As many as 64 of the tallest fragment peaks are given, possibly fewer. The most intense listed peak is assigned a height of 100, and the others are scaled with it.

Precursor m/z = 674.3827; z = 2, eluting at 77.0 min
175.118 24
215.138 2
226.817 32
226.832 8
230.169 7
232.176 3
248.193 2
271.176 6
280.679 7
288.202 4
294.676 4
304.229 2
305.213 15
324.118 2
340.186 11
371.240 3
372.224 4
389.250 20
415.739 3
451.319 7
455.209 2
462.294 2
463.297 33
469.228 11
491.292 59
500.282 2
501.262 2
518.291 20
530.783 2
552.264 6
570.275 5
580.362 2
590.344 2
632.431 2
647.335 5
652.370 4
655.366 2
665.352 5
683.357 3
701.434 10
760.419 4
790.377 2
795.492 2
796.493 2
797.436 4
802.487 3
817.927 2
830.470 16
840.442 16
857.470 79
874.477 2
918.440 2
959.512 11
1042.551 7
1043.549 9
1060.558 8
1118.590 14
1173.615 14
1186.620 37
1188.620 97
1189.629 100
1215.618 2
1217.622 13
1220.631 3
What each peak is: 175.118 = y1 | 215.138 = int(TL) | 271.176 = y2-NH3 | 288.202 = y2 | 305.213 = whole tag | 340.186 = int(PLE) | 371.240 = y3-H2O | 372.224 = y3-NH3 | 389.250 = y3 | 463.297 = a1 | 469.228 = int(PLEE) | 491.292 = b1 | 500.282 = y4-H2O | 501.262 = y4-NH3 | 518.291 = y4 | 570.275 = int(PLEET) | 647.335 = y5 | 683.357 = int(PLEETL) | 701.434 = b3 | 760.419 = y6 | 830.470 = b4 | 840.442 = y7-NH3 | 857.470 = y7 | 959.512 = b5 | 1042.551 = b6-H2O | 1043.549 = b6-H2O 13C | 1060.558 = b6
Sequence: (tmtpro)-WPLEETLR (99%)
Monoisotopic mass: 1346.7519 Da
Precursor mass error: -0.8 ppm
Matched intensity: 49%
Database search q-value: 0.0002
Protein: Poxvirus G6 (Bd3605, Q6MHE4)
Protein positions: 460-467
Taxon: Bdellovibrio bacteriovorus

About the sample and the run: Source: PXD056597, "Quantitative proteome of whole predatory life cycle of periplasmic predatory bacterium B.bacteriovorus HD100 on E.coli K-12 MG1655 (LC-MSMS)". Sample organism: Bdellovibrio bacteriovorus HD100. Experimental condition: strain: HD100 and K-12 MG1655; material: cell pellet; genotype: wild type; medium: Ca/HEPES buffer. Digestion was done with trypsin. The mass spectrometer used for acquisition was Orbitrap Fusion Lumos.